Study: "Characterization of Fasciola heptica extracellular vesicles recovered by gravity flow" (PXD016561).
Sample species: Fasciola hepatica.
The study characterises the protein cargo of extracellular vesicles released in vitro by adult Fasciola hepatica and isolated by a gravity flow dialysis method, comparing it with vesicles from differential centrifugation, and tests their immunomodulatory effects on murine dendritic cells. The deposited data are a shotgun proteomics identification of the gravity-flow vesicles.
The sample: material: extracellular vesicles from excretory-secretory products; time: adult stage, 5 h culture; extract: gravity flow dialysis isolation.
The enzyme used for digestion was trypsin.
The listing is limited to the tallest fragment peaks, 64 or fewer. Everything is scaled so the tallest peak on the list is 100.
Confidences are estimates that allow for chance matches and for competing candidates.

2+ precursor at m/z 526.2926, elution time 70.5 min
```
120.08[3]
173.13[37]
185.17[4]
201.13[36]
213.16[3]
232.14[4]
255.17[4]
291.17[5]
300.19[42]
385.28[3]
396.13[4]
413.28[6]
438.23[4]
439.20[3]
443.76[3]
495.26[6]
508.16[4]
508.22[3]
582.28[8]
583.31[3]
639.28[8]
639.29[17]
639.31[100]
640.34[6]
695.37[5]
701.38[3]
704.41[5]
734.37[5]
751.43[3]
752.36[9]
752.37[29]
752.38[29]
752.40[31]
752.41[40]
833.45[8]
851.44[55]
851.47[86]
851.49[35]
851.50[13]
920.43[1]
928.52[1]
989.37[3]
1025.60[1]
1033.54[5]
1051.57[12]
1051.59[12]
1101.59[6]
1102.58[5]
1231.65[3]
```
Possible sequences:
  SIVLGSFGGSK - secure
Mods: none
Elemental formula: C47H78N12O15
Error: -0.3 ppm
Matched intensity: 53%
Bonds covered: 7 of 10
Protein's organism: Fasciola hepatica
Precursor neutral mass: 1050.571 Da
Fragment ions: immonium F = 120.08, a2 = 173.13, internal IV-CO = 185.17, b2 = 201.13, internal IV = 213.16, y3 = 291.17, b3 = 300.19, a4 = 385.28, b4 = 413.28, y5 = 495.26, y6 = 582.28, y7 = 639.31, b7 = 704.41, y8 = 752.40, y9-H2O = 833.45, y9 = 851.47